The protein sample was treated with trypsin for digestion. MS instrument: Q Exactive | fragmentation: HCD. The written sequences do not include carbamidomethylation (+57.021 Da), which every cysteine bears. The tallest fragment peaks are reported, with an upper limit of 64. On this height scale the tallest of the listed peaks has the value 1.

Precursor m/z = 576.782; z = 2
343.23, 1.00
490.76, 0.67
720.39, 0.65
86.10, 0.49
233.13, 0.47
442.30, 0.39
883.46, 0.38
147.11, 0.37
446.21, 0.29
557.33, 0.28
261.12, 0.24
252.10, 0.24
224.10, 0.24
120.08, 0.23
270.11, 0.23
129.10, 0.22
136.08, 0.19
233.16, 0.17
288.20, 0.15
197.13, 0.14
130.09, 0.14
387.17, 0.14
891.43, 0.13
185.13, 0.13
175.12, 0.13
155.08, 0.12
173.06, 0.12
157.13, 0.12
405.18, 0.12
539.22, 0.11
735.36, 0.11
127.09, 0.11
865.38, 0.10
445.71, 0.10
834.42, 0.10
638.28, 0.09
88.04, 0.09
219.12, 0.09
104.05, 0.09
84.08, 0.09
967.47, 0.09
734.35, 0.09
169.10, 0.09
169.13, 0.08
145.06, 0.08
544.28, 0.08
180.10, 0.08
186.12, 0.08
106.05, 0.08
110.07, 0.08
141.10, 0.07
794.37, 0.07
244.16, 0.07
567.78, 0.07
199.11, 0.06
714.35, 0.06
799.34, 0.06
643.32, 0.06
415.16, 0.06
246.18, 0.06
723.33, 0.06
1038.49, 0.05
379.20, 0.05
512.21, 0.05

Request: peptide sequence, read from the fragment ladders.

Precursor at m/z 576.782 and 2+, hence neutral mass 1151.549 Da.

From a start of water plus a proton (19.018), the y ions read from the C-terminal end:
y1 147.11: +128.09 = K
y2 246.18: +99.07 = V
y3 343.23: +97.05 = P
y4 442.30: +99.07 = V
y5 557.33: +115.03 = D
y6 720.39: +163.06 = Y
y7 883.46: +163.07 = Y
Going from the last y ion to the whole peptide (MH+): 269.10 = a gap of unknown composition

b series read N-terminus first; origin at a proton (1.007):
b2 173.06: +172.05 = a gap, perhaps D + G
b3 270.11: +97.05 = P

What the steps support is [172.05 Da]PYYDVPVK; they leave the rest open.

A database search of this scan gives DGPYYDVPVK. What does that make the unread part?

172.05 Da is DG, whose residues add up to 172.048.
Its calculated mass is 1151.550 Da, and the precursor gives 1151.549.

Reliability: 0.99
Annotation:
343.23 y3
490.76 y8^2
720.39 y6
233.13 internal PY-28
442.30 y4
883.46 y7
147.11 y1
557.33 y5
261.12 internal PY
252.10 b3-18
270.11 b3
129.10 y1-18
136.08 immonium Y
197.13 internal VP
130.09 y1-17
155.08 internal GP
173.06 b2
539.22 internal PYYD
127.09 internal GP-28
638.28 internal PYYDV
88.04 a1
84.08 immonium K-17
169.13 internal VP-28
145.06 a2
567.78 precursor-18^2
415.16 b4-18
246.18 y2